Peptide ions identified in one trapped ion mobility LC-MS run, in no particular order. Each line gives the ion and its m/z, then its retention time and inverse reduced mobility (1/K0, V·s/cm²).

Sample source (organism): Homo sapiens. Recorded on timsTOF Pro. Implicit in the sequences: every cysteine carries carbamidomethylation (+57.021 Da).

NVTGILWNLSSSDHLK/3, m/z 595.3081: 70.9 min, 1/K0 0.876
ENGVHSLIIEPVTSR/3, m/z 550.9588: 50.5 min, 1/K0 0.816
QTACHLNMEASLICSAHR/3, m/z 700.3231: 43.9 min, 1/K0 0.961
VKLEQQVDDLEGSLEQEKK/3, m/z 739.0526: 54.4 min, 1/K0 1.002
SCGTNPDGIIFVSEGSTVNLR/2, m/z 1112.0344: 72.6 min, 1/K0 1.234
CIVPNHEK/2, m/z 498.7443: 15.4 min, 1/K0 0.841
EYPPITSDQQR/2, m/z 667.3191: 32.0 min, 1/K0 0.951
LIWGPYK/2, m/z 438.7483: 52.0 min, 1/K0 0.772
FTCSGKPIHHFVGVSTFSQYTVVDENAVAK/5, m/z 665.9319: 58.1 min, 1/K0 0.968
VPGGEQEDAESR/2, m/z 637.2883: 17.9 min, 1/K0 0.920
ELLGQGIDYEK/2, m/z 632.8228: 49.4 min, 1/K0 0.956
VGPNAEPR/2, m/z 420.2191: 15.4 min, 1/K0 0.780
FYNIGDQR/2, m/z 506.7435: 36.2 min, 1/K0 0.841
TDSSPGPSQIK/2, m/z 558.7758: 21.4 min, 1/K0 0.863
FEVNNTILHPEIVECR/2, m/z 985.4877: 63.5 min, 1/K0 1.193
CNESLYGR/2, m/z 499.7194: 21.6 min, 1/K0 0.826
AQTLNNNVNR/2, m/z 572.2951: 16.4 min, 1/K0 0.871
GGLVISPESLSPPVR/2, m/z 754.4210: 70.2 min, 1/K0 1.033
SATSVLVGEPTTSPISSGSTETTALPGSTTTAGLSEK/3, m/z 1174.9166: 71.3 min, 1/K0 1.332
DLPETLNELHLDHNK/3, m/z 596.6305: 56.4 min, 1/K0 0.857
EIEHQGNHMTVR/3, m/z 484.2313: 15.9 min, 1/K0 0.814
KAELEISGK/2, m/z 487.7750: 19.0 min, 1/K0 0.835
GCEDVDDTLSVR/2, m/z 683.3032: 40.9 min, 1/K0 0.954
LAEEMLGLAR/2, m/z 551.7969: 57.2 min, 1/K0 0.881
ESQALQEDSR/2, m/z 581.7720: 15.6 min, 1/K0 0.889
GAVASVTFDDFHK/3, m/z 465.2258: 47.9 min, 1/K0 0.759
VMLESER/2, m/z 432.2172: 23.7 min, 1/K0 0.802
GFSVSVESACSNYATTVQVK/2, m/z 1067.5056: 61.4 min, 1/K0 1.245
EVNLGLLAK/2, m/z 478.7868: 55.7 min, 1/K0 0.836
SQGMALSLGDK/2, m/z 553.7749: 41.7 min, 1/K0 0.877
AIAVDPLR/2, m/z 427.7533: 40.9 min, 1/K0 0.802
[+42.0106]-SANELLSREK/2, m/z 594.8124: 28.1 min, 1/K0 0.897
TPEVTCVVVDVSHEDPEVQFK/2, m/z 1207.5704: 71.1 min, 1/K0 1.329
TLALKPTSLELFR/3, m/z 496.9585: 69.4 min, 1/K0 0.857
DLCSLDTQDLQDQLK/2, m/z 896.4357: 66.8 min, 1/K0 1.127
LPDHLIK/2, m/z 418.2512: 30.2 min, 1/K0 0.805
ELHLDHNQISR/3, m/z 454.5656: 27.0 min, 1/K0 0.760
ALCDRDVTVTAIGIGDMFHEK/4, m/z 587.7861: 71.1 min, 1/K0 0.900
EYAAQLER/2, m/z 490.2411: 27.7 min, 1/K0 0.829
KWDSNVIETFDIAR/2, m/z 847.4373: 69.6 min, 1/K0 1.099
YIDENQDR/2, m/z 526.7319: 16.5 min, 1/K0 0.850
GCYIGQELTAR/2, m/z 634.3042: 42.9 min, 1/K0 0.945
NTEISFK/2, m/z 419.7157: 30.4 min, 1/K0 0.763
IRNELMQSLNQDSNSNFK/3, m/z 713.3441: 49.9 min, 1/K0 0.898
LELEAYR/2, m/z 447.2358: 40.1 min, 1/K0 0.807
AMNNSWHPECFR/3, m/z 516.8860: 39.6 min, 1/K0 0.862
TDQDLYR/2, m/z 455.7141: 21.3 min, 1/K0 0.798
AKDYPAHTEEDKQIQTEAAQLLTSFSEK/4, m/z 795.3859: 71.8 min, 1/K0 0.907
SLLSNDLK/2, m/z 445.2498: 39.8 min, 1/K0 0.807
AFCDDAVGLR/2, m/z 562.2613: 44.0 min, 1/K0 0.887
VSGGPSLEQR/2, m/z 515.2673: 23.6 min, 1/K0 0.830
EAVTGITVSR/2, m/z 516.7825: 34.9 min, 1/K0 0.852
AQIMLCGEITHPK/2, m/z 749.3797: 43.4 min, 1/K0 1.054
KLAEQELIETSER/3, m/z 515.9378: 38.7 min, 1/K0 0.812
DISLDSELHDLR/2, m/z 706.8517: 61.8 min, 1/K0 1.029
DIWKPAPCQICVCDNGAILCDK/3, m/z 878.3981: 70.4 min, 1/K0 0.999
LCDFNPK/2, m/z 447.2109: 28.5 min, 1/K0 0.822
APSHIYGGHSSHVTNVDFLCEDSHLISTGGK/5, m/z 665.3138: 51.8 min, 1/K0 0.899
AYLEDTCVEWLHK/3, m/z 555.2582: 58.6 min, 1/K0 0.827
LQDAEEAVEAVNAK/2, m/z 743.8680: 44.8 min, 1/K0 1.005
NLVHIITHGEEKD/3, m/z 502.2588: 33.5 min, 1/K0 0.780
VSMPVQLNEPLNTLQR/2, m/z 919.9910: 72.3 min, 1/K0 1.137
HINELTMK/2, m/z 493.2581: 22.9 min, 1/K0 0.848
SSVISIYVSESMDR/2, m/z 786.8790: 67.0 min, 1/K0 1.062
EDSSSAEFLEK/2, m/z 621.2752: 36.8 min, 1/K0 0.910
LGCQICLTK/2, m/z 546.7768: 39.5 min, 1/K0 0.876
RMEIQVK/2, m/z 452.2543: 21.1 min, 1/K0 0.813
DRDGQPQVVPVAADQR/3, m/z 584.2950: 35.6 min, 1/K0 0.788
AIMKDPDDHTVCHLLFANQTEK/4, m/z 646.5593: 53.0 min, 1/K0 0.942
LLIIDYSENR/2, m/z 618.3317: 58.9 min, 1/K0 0.935